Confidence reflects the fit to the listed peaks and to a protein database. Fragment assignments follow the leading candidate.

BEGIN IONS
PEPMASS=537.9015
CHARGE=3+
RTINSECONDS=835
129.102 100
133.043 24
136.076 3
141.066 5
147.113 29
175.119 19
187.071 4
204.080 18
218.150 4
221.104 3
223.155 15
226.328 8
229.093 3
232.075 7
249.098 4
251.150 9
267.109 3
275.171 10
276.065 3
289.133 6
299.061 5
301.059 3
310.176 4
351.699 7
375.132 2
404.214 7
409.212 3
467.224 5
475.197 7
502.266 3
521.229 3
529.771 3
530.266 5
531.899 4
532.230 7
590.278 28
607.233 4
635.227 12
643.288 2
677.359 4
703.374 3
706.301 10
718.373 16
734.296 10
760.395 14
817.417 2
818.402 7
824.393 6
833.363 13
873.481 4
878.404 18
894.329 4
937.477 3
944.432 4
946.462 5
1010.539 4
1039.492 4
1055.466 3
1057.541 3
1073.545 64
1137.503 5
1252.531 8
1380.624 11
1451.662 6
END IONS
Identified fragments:
ion	m/z
y1-H2O	129.10
a1	133.04
y1	147.11
a2	204.08
y2	218.15
b2	232.08
y3	275.17
internal-DC(+57.02)V	375.13
y4	404.21
b4	475.20
p-H2O+++	531.90
p-NH3+++	532.23
y6	590.28
a5	607.23
b5	635.23
a6	706.30
y7	718.37
b6	734.30
y8	878.40
b7	894.33
y10	1137.50
y11	1252.53
y12	1380.62
y13	1451.66
Rank 1: C(+57.02)AKDC(+57.02)VC(+57.02)KGEEGAK - near certain, 99%
Chemical formula: C62H106N20O24S3; Monoisotopic mass: 1610.6851 Da; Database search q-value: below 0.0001; Measured neutral mass: 1610.683 Da

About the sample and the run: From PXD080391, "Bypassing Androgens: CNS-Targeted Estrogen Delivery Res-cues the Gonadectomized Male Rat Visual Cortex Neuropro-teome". Species: Rattus norvegicus. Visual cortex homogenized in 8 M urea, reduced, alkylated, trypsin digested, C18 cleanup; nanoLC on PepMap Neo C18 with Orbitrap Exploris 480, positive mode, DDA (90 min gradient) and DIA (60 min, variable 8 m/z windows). The proteins were cleaved with trypsin. Instrument: Orbitrap Exploris 480.